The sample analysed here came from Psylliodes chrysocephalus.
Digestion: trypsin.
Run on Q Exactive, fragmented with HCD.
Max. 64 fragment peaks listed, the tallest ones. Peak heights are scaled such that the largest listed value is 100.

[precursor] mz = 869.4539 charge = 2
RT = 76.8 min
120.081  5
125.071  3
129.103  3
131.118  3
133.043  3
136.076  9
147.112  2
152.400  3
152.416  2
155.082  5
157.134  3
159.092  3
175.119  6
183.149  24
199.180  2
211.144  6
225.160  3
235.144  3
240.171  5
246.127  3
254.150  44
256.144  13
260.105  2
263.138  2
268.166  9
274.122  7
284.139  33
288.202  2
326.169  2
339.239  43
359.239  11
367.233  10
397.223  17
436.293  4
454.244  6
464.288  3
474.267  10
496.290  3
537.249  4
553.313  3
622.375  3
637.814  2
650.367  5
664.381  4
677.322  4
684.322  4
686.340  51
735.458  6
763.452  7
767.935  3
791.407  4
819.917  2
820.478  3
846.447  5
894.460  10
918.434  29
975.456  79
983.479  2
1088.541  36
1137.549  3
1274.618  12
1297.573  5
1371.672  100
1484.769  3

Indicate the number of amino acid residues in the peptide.
Length: 16 residues.

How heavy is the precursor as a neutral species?
The neutral mass is 1736.893 Da, from (m/z − 1.00728) × 2.

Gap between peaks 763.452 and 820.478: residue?
Difference 57.026, in line with glycine (G) (residue mass 57.021).

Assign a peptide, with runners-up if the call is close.
VGPLPWLGPMTDDAIR, probability 0.99

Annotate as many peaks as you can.
a2 = 129.103; internal GP = 155.082; Imm-W = 159.092; y1 = 175.119; internal PL-CO = 183.149; internal PL = 211.144; b3 = 254.150; internal PW-CO = 256.144; internal GPL = 268.166; internal PW = 284.139; y2 = 288.202; a4 = 339.239; y3 = 359.239; b4 = 367.233; internal LPW = 397.223; a5 = 436.293; internal PWLG = 454.244; b5 = 464.288; y4 = 474.267; a6 = 622.375; y11²⁺ = 637.814; b6 = 650.367; internal PLPWLG = 664.381; y12²⁺ = 686.340; a7 = 735.458; b7 = 763.452; y14²⁺ = 791.407; y15²⁺ = 819.917; b8 = 820.478; y8 = 918.434; y9 = 975.456; y10 = 1088.541; y11 = 1274.618; y12 = 1371.672; y13 = 1484.769

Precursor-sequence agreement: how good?
That is an error of +0.7 ppm, since the calculated m/z is 869.4533.

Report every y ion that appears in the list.
y1, y2, y3, y4, y8, y9, y10, y11, y12, y13, y14 and y15.